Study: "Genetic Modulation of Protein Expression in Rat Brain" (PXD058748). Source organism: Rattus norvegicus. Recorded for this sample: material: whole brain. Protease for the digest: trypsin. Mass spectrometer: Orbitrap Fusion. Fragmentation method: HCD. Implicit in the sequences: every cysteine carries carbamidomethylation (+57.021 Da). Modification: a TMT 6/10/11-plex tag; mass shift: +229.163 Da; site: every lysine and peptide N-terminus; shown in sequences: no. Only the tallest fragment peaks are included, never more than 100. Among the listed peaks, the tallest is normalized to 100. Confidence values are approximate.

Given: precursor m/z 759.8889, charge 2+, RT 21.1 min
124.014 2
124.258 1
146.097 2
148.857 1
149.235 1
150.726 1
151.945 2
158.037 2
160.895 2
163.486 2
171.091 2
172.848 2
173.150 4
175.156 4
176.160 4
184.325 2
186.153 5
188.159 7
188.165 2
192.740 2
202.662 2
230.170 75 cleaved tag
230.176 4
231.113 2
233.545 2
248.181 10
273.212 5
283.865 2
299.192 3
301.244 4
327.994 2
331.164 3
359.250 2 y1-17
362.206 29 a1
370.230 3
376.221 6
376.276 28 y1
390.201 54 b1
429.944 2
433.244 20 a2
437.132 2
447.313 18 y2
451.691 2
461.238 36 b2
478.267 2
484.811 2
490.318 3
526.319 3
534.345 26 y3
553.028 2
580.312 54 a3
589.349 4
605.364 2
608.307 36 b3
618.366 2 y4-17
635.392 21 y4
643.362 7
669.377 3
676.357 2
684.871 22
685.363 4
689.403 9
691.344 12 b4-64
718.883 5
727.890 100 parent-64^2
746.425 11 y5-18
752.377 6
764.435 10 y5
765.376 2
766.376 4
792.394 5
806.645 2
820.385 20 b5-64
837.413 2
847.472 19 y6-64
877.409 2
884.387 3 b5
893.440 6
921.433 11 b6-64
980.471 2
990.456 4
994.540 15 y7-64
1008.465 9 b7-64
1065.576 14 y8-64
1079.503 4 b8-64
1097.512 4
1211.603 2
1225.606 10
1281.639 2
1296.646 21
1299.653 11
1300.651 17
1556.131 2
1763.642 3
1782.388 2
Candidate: CAFM[Oxidation]ETSAK
Probability: 0.99
Alternatives: nothing close
Monoisotopic mass: 1517.7624 Da
Intensity explained: 69%
Bonds covered: 8 of 8
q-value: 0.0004